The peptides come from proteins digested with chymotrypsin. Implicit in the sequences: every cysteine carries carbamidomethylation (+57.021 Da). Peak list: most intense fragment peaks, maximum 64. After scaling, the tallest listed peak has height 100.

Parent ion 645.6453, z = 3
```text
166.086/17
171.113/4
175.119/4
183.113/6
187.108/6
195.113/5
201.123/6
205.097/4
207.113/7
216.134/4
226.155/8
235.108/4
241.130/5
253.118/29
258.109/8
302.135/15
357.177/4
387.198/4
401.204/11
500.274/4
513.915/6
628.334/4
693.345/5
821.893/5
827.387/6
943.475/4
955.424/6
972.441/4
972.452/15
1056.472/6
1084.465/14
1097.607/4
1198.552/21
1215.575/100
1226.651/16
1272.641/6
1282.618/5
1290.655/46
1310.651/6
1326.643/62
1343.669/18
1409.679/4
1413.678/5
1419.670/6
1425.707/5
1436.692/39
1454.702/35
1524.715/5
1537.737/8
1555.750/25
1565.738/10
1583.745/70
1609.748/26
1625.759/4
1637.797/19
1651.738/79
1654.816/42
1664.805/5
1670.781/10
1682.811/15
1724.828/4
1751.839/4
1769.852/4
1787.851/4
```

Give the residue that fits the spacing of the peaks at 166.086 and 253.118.
The interval measures 87.032 and matches serine (S), residue mass 87.032.

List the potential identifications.
  TRENREGEEPKQEVSF 99%

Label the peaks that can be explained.
166.086 -> y1, 253.118 -> y2, 387.198 -> b3, 972.452 -> b8, 1198.552 -> b10, 1326.643 -> b11, 1454.702 -> b12, 1583.745 -> b13, 1682.811 -> b14, 1769.852 -> b15, 235.108 -> y2-H2O, 241.130 -> b2-NH3, 955.424 -> b8-NH3, 1084.465 -> b9-NH3, 1436.692 -> b12-H2O, 1565.738 -> b13-H2O, 1664.805 -> b14-H2O, 1751.839 -> b15-H2O, 1555.750 -> a13, 1654.816 -> a14, 357.177 -> int QEV